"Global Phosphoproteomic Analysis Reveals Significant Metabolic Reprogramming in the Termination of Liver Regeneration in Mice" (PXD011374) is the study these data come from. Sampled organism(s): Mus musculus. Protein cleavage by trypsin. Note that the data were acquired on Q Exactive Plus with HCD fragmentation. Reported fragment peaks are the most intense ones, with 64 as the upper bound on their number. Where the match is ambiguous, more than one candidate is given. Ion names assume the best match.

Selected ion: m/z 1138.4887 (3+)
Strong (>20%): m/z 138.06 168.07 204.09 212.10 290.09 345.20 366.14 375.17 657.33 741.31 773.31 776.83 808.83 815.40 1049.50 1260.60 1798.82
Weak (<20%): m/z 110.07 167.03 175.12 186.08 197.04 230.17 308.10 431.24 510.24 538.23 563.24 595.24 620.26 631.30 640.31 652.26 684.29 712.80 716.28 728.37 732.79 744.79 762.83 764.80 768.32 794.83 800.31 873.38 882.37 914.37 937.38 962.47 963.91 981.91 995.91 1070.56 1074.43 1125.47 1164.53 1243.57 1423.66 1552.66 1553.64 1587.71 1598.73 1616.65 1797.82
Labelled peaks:
175.12 → y1 +R
431.24 → y3 +QQ
657.33 → y5 +PE
728.37 → y6 +A
815.40 → y7 +S
962.47 → y8 +F
1049.50 → y9 +S
1260.60 → y11 +PN
1423.66 → y12 +Y
1797.82 → y15 +PNY
345.20 → b1 +[TMT6plex]-D
937.38 → b6
1074.43 → b7 +H
595.24 → b8^2 +D
652.26 → b9^2 +N
716.28 → b10^2 +Q
744.79 → b11^2 +G
773.31 → b12^2 +G
1616.65 → b13 +A
808.83 → b13^2
914.37 → b15^2 +PN
995.91 → b16^2 +Y
640.31 → y5-17
1243.57 → y11-17
873.38 → b6-64
1125.47 → b8-64
764.80 → b12-17^2
1552.66 → b13-64
800.31 → b13-17^2
212.10 → internal PN
375.17 → internal PNY
538.23 → internal PNYY
110.07 → immonium H
230.17 → cleaved tag
1798.82 → y15 13C
Sequences that fit: {"[TMT6plex]-DGPM[Oxidation]C[Carbamidomethyl]MHDNQGGAPNYYPNSFSAPEQQR": "uncertain", "[TMT6plex]-DGPMC[Carbamidomethyl]M[Oxidation]HDNQGGAPNYYPNSFSAPEQQR": "uncertain"}
Too few site-determining ions to place the modification firmly.
Species: Mus musculus